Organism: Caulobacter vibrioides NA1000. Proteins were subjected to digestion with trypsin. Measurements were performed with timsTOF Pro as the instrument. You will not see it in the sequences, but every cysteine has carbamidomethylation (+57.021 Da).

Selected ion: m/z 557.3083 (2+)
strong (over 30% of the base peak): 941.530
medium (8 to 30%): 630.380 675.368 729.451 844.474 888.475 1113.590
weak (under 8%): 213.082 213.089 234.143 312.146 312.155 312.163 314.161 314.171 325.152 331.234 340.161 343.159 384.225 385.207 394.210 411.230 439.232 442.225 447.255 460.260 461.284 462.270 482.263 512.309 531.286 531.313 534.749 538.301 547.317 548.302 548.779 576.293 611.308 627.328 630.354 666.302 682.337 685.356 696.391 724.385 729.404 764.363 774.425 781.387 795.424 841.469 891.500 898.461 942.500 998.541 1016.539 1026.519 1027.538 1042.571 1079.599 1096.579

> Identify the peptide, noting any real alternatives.
ATPDVVAELAK - high

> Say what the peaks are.
* 941.530 = y9
* 630.380 = y6
* 729.451 = y7
* 844.474 = y8
* 312.155 = internal PDV
* 531.313 = y5
* 1042.571 = y10
* 548.302 = prec-H2O++
* 482.263 = internal PDVVA
* 385.207 = internal DVVA
* 213.089 = internal PD
* 314.171 = internal DVV
* 331.234 = y3

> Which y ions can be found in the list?
y3, y5, y6, y7, y8, y9 and y10.

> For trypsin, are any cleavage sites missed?
No missed sites.

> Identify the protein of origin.
NAD/NADH-dependent eicosanoid dehydrogenase (CCNA_02095, A0A0H3C864), residues 207 to 217.